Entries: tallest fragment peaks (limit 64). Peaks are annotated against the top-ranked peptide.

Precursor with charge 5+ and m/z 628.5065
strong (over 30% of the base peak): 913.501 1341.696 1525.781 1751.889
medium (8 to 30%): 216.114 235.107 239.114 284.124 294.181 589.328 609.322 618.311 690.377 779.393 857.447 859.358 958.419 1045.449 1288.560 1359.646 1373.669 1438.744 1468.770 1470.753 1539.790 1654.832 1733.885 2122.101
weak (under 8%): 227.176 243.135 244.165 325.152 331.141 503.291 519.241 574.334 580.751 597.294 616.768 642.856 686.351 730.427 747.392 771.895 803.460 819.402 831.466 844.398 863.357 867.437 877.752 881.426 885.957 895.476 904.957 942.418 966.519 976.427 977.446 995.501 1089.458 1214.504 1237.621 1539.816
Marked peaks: y2 +FK (294.181), y13 (1468.770), y14 +A (1539.816), y15 +D (1654.832), y16 +P (1751.889), b2 +[Carbamidomethyl]-WS (331.141), b9 (1089.458), b10(2+) +A (580.751), b12 +AG (1288.560), y15-NH3(2+) (819.402), y16-H2O (1733.885), y16-H2O(2+) (867.437), b11-NH3 (1214.504), a1 (216.114), int. PDA (284.124)
Peptide: [Carbamidomethyl]-WSVSGDREDAAGVPDAPSHFQHTAGLVFK (35%)
Measured neutral mass: 3137.496 Da

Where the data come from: Species sampled: Flavobacterium johnsoniae. The sample: strain: CJ1827 (streptomycin-resistant derivative of ATCC 17061); material: cell lysate; medium: Casitone Yeast Extract (CYE); extract: anti-GFP co-immunoprecipitation after DSSO cross-linking. enzyme=trypsin. Instrument used: Q Exactive Plus. Where isotope peaks gave a fragment's charge, it was converted to its singly charged m/z.